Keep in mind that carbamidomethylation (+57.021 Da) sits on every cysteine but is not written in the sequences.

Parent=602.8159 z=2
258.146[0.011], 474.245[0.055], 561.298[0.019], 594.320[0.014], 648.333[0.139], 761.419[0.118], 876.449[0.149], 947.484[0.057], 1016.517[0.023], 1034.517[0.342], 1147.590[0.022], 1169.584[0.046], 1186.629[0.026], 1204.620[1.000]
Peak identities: 561.298 = y4+, 648.333 = y5+ +S, 761.419 = y6+ +L, 876.449 = y7+ +D, 947.484 = y8+ +A, 474.245 = y8++, 1034.517 = y9+ +S, 1147.590 = y10+ +L, 258.146 = b3+ +GLS, 1204.620 = precursor+
Match: GLSADLSEKER (prob. 99%)
Mods: none; Molecular formula: C49H85N15O20; Monoisotopic mass: 1203.6095 Da; Error: +6.4 ppm; Intensity explained: 95%; Bond coverage: 7 of 10; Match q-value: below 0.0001; Source protein: Transaldolase (AM587_10015854, W2LGM5); Taxon: Phytophthora nicotianae; Precursor neutral mass: 1203.617 Da

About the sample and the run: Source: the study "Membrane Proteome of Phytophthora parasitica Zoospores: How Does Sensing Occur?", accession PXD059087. Derived from Phytophthora nicotianae. The sample: material: zoospore flagella membrane fraction; time: zoospore stage; medium: V8 liquid medium, then 2% water agar for 7 days, zoospores released in water; extract: membrane-enriched (Mem-PER), SDS-PAGE gel band in-gel tryptic digest. Digested with trypsin. Instrument: timsTOF Pro.